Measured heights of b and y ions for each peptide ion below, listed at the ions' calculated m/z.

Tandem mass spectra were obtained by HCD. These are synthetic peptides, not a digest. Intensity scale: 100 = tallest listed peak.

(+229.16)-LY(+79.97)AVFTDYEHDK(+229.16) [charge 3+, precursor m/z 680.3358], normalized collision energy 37
picco 314.68: 93 (y3(2+))
picco 343.25: 15 (b1)
picco 376.28: 83 (y1)
picco 379.21: 9 (y4(2+))
picco 460.74: 18 (y5(2+))
picco 491.30: 100 (y2)
picco 518.25: 5 (y6(2+))
picco 568.77: 6 (y7(2+))
picco 586.28: 16 (b2)
picco 628.36: 68 (y3)
picco 642.31: 4 (y8(2+))
picco 657.32: 47 (b3)
picco 691.84: 1 (y9(2+))
picco 756.39: 89 (b4)
picco 757.40: 66 (y4)
picco 832.37: 2 (b11(2+))
picco 903.46: 21 (b5)
picco 920.47: 9 (y5)
picco 1004.51: 2 (b6)
picco 1035.49: 6 (y6)
picco 1119.53: 33 (b7)
picco 1136.54: 5 (y7)
picco 1282.60: 3 (b8)
picco 1283.61: 7 (y8)
picco 1411.64: 5 (b9)

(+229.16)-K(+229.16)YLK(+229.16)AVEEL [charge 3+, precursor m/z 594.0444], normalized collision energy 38
picco 132.10: 68 (y1)
picco 261.14: 11 (y2)
picco 294.22: 84 (b1(2+))
picco 375.75: 84 (b2(2+))
picco 390.19: 5 (y3)
picco 432.29: 79 (b3(2+))
picco 587.43: 37 (b1)
picco 610.92: 79 (b4(2+))
picco 646.44: 100 (b5(2+))
picco 695.97: 74 (b6(2+))
picco 750.49: 11 (b2)
picco 760.49: 84 (b7(2+))
picco 825.02: 42 (b8(2+))
picco 863.58: 11 (b3)
picco 917.55: 47 (y6)
picco 1030.63: 37 (y7)
picco 1193.70: 32 (y8)

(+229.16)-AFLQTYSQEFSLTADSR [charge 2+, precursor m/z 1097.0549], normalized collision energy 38
picco 175.12: 14 (y1)
picco 262.15: 100 (y2)
picco 301.21: 43 (b1)
picco 377.18: 4 (y3)
picco 448.22: 4 (y4)
picco 448.28: 49 (b2)
picco 549.26: 5 (y5)
picco 561.36: 29 (b3)
picco 662.35: 4 (y6)
picco 689.42: 28 (b4)
picco 749.38: 6 (y7)
picco 790.47: 18 (b5)
picco 896.45: 11 (y8)
picco 953.53: 10 (b6)
picco 1025.49: 4 (y9)
picco 1040.56: 7 (b7)
picco 1153.55: 4 (y10)
picco 1168.62: 5 (b8)
picco 1240.58: 7 (y11)
picco 1297.66: 5 (b9)
picco 1403.64: 6 (y12)
picco 1444.73: 2 (b10)
picco 1504.69: 4 (y13)
picco 1632.75: 3 (y14)
picco 1745.83: 2 (y15)
picco 1892.90: 2 (y16)

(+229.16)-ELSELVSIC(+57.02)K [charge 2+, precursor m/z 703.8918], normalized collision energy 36
picco 147.11: 16 (y1)
picco 307.14: 94 (y2)
picco 359.21: 18 (b1)
picco 420.23: 10 (y3)
picco 472.30: 12 (b2)
picco 507.26: 18 (y4)
picco 559.33: 11 (b3)
picco 688.37: 89 (b4)
picco 801.46: 100 (b5)
picco 900.52: 54 (b6)
picco 987.56: 62 (b7)
picco 1100.64: 3 (b8)
picco 1260.67: 3 (b9)

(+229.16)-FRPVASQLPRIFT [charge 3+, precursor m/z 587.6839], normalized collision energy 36
picco 120.07: 12 (y1)
picco 267.13: 20 (y2)
picco 267.17: 30 (b2(2+))
picco 315.70: 2 (b3(2+))
picco 317.19: 4 (y5(2+))
picco 365.23: 6 (b4(2+))
picco 377.24: 8 (b1)
picco 400.75: 8 (b5(2+))
picco 444.27: 11 (b6(2+))
picco 508.30: 62 (b7(2+))
picco 533.34: 11 (b2)
picco 536.32: 3 (y4)
picco 564.84: 100 (b8(2+))
picco 613.37: 9 (b9(2+))
picco 614.86: 3 (y11(2+))
picco 633.37: 61 (y5)
picco 691.42: 4 (b10(2+))
picco 692.91: 2 (y12(2+))
picco 746.46: 18 (y6)
picco 747.96: 1 (b11(2+))
picco 800.50: 1 (b5)
picco 874.51: 10 (y7)
picco 887.53: 3 (b6)
picco 961.55: 17 (y8)
picco 1015.59: 7 (b7)
picco 1032.58: 14 (y9)
picco 1128.67: 6 (b8)
picco 1131.65: 1 (y10)
picco 1228.70: 13 (y11)

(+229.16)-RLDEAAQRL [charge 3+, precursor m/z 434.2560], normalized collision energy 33
picco 132.10: 3 (y1)
picco 193.64: 6 (b1(2+))
picco 244.15: 1 (y4(2+))
picco 288.20: 2 (y2)
picco 307.69: 100 (b3(2+))
picco 372.22: 13 (b4(2+))
picco 407.73: 9 (b5(2+))
picco 416.26: 9 (y3)
picco 443.25: 19 (b6(2+))
picco 487.30: 17 (y4)
picco 507.28: 13 (b7(2+))
picco 558.34: 15 (y5)
picco 687.38: 18 (y6)
picco 802.41: 2 (y7)

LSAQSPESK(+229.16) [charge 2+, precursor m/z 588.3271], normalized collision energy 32
picco 201.12: 7 (b2)
picco 272.16: 2 (b3)
picco 345.21: 22 (y4(2+))
picco 376.28: 6 (y1)
picco 388.72: 8 (y5(2+))
picco 400.22: 4 (b4)
picco 452.75: 2 (y6(2+))
picco 463.31: 10 (y2)
picco 487.25: 6 (b5)
picco 592.35: 5 (y3)
picco 689.40: 100 (y4)
picco 776.44: 44 (y5)
picco 904.49: 3 (y6)
picco 975.53: 2 (y7)

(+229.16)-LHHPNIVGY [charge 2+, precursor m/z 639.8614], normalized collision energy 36
picco 182.08: 3 (y1)
picco 239.10: 3 (y2)
picco 338.17: 1 (y3)
picco 343.25: 16 (b1)
picco 357.72: 3 (b4(2+))
picco 414.74: 100 (b5(2+))
picco 471.28: 23 (b6(2+))
picco 480.31: 70 (b2)
picco 520.81: 4 (b7(2+))
picco 549.32: 2 (b8(2+))
picco 617.37: 77 (b3)
picco 662.35: 2 (y6)
picco 828.47: 4 (b5)
picco 941.55: 1 (b6)

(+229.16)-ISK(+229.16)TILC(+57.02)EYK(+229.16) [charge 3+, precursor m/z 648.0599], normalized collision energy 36
picco 270.17: 1 (y2(2+))
picco 343.25: 36 (b1)
picco 376.28: 52 (y1)
picco 394.28: 18 (b3(2+))
picco 414.71: 3 (y4(2+))
picco 430.29: 11 (b2)
picco 444.80: 67 (b4(2+))
picco 501.34: 100 (b5(2+))
picco 539.34: 63 (y2)
picco 557.88: 64 (b6(2+))
picco 637.90: 26 (b7(2+))
picco 668.38: 37 (y3)
picco 702.42: 47 (b8(2+))
picco 756.95: 7 (y8(2+))
picco 783.95: 16 (b9(2+))
picco 787.54: 4 (b3)
picco 800.46: 55 (y9(2+))
picco 828.41: 76 (y4)
picco 888.59: 9 (b4)
picco 941.50: 64 (y5)
picco 1001.68: 11 (b5)
picco 1054.58: 15 (y6)
picco 1114.76: 9 (b6)
picco 1155.63: 15 (y7)
picco 1274.79: 3 (b7)
picco 1403.83: 6 (b8)
picco 1566.90: 3 (b9)

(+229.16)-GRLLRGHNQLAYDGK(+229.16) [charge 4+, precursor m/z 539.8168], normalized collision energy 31
picco 356.20: 9 (y4(2+))
picco 376.28: 14 (y1)
picco 421.25: 50 (b9(3+))
picco 433.30: 55 (y2)
picco 458.95: 64 (b10(3+))
picco 482.63: 100 (b11(3+))
picco 536.98: 41 (b12(3+))
picco 548.32: 64 (y3)
picco 575.32: 45 (b13(3+))
picco 631.38: 18 (b9(2+))
picco 687.92: 9 (b10(2+))
picco 711.39: 41 (y4)
picco 723.44: 32 (b11(2+))
picco 782.42: 27 (y5)